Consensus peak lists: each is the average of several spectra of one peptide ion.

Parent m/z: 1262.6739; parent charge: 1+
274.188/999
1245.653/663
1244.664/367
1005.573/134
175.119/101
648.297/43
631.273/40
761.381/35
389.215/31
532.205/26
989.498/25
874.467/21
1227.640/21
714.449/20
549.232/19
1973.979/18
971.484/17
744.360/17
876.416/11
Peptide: QEYQVLLDVR 0.99
Modified residues: none
Elemental formula: C56H91N15O18
Calculated monoisotopic mass: 1261.6667 Da
Intensity explained: 97%
Backbone bonds with an ion: 7 of 9
Matched peaks: 175.12 y1, 274.19 y2, 389.22 y3, 714.45 y6, 1005.57 y8, 549.23 b4, 648.30 b5, 761.38 b6, 874.47 b7, 989.50 b8, 631.27 b5-NH3, 744.36 b6-NH3, 971.48 b8-H2O, 1244.66 precursor-H2O, 1245.65 precursor-NH3

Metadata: The analysed material came from Homo sapiens. Fragmentation technique: HCD.